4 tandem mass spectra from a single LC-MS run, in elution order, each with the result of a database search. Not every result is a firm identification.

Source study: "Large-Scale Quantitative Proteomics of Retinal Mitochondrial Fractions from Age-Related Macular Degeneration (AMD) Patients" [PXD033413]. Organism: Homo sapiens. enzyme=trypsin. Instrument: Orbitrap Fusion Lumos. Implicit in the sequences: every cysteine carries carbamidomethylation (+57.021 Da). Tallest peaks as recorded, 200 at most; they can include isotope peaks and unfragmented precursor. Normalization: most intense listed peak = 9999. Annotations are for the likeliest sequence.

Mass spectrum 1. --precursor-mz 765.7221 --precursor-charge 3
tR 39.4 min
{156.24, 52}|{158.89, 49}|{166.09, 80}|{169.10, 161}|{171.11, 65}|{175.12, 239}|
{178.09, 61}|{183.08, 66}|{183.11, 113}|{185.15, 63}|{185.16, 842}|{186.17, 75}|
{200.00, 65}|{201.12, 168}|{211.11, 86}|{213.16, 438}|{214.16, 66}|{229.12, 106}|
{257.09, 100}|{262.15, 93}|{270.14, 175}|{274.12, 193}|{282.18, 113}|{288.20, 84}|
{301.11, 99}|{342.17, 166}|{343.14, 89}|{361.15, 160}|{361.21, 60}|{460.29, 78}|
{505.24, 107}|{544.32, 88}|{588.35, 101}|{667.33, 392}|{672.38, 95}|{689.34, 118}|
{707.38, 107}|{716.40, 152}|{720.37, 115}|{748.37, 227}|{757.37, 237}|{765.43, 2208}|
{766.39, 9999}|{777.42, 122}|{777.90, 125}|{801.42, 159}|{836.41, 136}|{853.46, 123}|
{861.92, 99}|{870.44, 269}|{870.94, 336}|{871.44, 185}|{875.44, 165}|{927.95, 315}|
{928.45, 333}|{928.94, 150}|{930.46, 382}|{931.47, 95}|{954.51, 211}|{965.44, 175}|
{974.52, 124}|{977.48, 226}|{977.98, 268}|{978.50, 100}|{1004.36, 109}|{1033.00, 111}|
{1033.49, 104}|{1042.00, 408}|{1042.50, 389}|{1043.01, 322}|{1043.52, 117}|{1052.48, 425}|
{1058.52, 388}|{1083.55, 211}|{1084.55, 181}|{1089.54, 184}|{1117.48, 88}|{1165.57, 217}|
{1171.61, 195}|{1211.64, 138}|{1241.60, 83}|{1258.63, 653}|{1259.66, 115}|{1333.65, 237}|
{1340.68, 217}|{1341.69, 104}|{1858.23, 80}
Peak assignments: {"175.12": "y1", "262.15": "y2", "361.21": "y3", "460.29": "y4", "588.35": "y5", "716.40": "y6", "853.46": "y7", "954.51": "y8", "1083.55": "y9", "1211.64": "y10", "1340.68": "y11", "720.37": "y12(2+)", "870.44": "y15(2+)", "927.95": "y16(2+)", "977.48": "y17(2+)", "1042.00": "y18(2+)", "213.16": "b2", "861.92": "y15-NH3(2+)", "1033.00": "y18-H2O(2+)", "1033.49": "y18-NH3(2+)", "185.16": "a2", "301.11": "internal-GEN", "186.17": "a2 isotope", "214.16": "b2 isotope", "870.94": "y15(2+) isotope", "871.44": "y15(2+) 2nd isotope", "928.45": "y16(2+) isotope", "977.98": "y17(2+) isotope", "1042.50": "y18(2+) isotope", "1043.01": "y18(2+) 2nd isotope", "1084.55": "y9 isotope", "1341.69": "y11 isotope"}
Rank 1: LVEVN(deam)GENVEKETHQQVVSR (low); or LVEVNGEN(deam)VEKETHQQVVSR (low)

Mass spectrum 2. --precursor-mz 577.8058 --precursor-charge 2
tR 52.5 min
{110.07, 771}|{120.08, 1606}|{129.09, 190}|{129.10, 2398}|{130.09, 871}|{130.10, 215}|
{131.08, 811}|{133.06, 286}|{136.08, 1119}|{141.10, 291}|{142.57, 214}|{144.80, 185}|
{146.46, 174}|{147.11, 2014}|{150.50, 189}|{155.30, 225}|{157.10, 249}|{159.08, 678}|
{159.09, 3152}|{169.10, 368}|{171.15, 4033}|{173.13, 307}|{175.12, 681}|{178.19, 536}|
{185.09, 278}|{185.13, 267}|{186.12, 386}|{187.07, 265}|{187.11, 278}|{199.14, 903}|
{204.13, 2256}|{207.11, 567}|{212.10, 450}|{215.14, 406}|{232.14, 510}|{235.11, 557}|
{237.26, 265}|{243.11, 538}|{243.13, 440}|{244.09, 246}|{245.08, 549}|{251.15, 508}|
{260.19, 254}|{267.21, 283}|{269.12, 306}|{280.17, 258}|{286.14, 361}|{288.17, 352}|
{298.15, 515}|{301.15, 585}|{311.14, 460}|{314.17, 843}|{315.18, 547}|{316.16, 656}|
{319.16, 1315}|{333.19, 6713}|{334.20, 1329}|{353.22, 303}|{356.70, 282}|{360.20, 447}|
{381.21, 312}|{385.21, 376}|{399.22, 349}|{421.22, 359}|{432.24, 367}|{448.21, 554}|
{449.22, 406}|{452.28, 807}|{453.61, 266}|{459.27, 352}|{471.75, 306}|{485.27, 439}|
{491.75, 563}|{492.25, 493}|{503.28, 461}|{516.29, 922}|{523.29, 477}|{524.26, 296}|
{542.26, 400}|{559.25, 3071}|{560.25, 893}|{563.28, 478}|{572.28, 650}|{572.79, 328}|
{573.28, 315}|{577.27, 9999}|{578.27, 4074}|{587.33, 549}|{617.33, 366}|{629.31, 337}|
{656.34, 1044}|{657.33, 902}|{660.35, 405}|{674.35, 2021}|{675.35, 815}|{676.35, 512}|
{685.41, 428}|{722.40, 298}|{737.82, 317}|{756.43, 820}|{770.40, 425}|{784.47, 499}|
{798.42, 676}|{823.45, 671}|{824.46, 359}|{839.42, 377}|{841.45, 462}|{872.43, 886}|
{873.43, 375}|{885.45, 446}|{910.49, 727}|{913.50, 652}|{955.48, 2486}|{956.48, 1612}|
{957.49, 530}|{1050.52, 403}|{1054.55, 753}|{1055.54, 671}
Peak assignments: none
Rank 1: no reliable match

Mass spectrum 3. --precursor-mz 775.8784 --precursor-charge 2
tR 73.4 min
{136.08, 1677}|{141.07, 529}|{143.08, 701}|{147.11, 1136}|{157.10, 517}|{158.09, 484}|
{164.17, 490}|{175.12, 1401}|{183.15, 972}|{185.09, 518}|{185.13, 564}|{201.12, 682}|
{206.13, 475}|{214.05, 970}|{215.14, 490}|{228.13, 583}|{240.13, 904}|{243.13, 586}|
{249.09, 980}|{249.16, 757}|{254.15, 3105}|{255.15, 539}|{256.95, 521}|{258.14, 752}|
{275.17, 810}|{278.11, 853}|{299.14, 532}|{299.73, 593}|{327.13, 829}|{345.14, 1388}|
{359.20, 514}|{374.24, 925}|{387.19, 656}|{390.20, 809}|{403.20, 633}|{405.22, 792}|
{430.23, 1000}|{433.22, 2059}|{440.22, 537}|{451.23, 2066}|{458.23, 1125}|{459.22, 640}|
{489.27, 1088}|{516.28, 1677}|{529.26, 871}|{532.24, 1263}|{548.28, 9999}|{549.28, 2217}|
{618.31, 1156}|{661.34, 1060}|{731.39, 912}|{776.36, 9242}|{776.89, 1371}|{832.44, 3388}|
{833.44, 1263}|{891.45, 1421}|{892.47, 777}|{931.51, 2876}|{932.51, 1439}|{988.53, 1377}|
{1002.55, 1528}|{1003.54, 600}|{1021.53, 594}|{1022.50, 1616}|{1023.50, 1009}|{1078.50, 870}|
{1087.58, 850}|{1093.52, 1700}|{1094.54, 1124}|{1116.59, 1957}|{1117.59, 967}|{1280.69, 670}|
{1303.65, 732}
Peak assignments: {"451.23": "y4", "548.28": "y5", "891.45": "y8", "1022.50": "y9", "1093.52": "y10", "143.08": "b2", "345.14": "b4", "458.23": "b5", "529.26": "b6", "433.22": "y4-H2O", "1303.65": "y12-H2O", "327.13": "b4-H2O", "440.22": "b5-H2O", "430.23": "a5", "549.28": "y5 isotope", "1023.50": "y9 isotope"}
Rank 1: AASDIAMTELPPTHP (very high)

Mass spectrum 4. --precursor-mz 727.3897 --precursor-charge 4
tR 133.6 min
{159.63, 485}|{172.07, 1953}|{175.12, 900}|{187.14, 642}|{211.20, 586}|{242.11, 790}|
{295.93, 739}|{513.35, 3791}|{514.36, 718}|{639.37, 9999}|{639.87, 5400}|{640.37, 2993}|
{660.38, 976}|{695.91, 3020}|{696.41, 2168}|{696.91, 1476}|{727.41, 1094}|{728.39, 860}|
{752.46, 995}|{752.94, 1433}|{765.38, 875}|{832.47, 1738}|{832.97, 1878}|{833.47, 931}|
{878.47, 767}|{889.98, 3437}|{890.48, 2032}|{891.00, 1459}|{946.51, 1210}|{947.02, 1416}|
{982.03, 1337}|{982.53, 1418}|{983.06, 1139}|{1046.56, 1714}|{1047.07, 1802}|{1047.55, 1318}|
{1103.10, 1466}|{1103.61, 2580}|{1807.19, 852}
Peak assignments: {"175.12": "y1", "513.35": "y4", "639.37": "y11(2+)", "695.91": "y12(2+)", "752.46": "y13(2+)", "832.47": "y14(2+)", "889.98": "y15(2+)", "982.03": "y17(2+)", "1046.56": "y18(2+)", "1103.10": "y19(2+)", "172.07": "b2", "639.87": "y11(2+) isotope", "640.37": "y11(2+) 2nd isotope", "696.41": "y12(2+) isotope", "696.91": "y12(2+) 2nd isotope", "832.97": "y14(2+) isotope", "833.47": "y14(2+) 2nd isotope", "890.48": "y15(2+) isotope", "982.53": "y17(2+) isotope", "1047.07": "y18(2+) isotope", "1103.61": "y19(2+) isotope"}
Rank 1: GNASGTTLLEALDCILPPTRPTDKPLR (high)